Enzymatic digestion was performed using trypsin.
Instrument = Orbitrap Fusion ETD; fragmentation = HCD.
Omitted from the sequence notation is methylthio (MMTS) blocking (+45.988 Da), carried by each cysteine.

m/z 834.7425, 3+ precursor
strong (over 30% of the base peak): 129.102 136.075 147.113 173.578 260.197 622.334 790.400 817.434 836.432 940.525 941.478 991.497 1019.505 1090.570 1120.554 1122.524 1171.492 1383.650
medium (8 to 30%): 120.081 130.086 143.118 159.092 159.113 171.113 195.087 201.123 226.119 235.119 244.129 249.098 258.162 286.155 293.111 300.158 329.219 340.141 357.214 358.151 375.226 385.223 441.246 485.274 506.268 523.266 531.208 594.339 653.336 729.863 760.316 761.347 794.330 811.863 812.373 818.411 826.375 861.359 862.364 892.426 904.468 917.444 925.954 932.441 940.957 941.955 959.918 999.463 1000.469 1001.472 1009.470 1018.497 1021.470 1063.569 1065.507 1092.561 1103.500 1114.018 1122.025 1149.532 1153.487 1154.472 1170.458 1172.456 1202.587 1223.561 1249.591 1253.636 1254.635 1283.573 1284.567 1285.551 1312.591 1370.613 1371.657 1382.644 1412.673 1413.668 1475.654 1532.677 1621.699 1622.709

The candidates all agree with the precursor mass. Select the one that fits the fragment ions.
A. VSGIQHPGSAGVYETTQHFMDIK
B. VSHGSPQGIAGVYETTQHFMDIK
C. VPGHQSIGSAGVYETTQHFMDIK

Answer: A

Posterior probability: 99%
Peak annotations: 120.081 F immonium, 129.102 y1-H2O, 130.086 y1-NH3, 136.075 Y immonium, 143.118 internal GI-CO, 147.113 y1, 159.113 a2, 171.113 internal GI, 226.119 b3-H2O, 235.119 internal HP, 244.129 b3, 260.197 y2, 329.219 a4, 357.214 b4, 375.226 y3, 485.274 b5, 506.268 y4, 531.208 internal HFMD, 594.339 a6, 622.334 b6, 653.336 y5, 790.400 y6, 892.426 y16++, 917.444 b10-NH3, 932.441 y17-NH3++, 940.957 y17++, 991.497 b11, 1000.469 y18-H2O++, 1009.470 y18++, 1019.505 y8, 1090.570 b12, 1120.554 y9, 1122.025 b21++, 1249.591 y10, 1253.636 b13, 1254.635 b13 M+1, 1412.673 y11, 1413.668 y11 M+1